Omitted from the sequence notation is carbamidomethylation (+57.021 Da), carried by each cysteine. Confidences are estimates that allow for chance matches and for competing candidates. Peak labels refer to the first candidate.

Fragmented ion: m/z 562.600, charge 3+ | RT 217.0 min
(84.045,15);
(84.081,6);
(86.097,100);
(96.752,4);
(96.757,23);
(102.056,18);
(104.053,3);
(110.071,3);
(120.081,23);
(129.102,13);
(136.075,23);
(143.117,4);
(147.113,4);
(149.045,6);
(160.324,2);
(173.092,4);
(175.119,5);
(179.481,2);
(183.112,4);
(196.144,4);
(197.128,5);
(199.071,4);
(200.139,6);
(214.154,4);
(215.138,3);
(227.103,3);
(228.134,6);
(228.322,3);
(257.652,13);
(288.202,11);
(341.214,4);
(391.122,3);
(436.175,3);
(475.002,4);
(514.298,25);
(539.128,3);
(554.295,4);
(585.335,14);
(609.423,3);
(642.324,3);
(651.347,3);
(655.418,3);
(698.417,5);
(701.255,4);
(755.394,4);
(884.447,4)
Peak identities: 175.12 y1 +R, 288.20 y2 +L, 514.30 y4 +PE, 257.65 y4^2, 585.34 y5 +A, 698.42 y6 +L, 701.26 b6, 227.10 PE internal, 84.05 imm(E-H2O), 86.10 imm(L/I), 102.06 imm(E), 104.05 imm(M), 120.08 imm(F), 136.08 imm(Y)
Candidates, best first:
* FAM[Oxidation]DGYSEALAPELR 90%
Modified residues: oxidation on M3; Chemical formula: C74H112N18O25S; Calculated mass: 1684.7767 Da; Matched intensity: 64%; Bonds covered: 6 of 14; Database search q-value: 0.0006; Residues the ladder does not order: F1-Y6, S7-A9, P12-E13

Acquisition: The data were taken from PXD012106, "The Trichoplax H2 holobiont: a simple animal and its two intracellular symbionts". Material from Trichoplax sp. H2 was analysed. Sample details: material: whole animals. Proteins were digested with trypsin. Instrument: Q Exactive (fragmentation by HCD).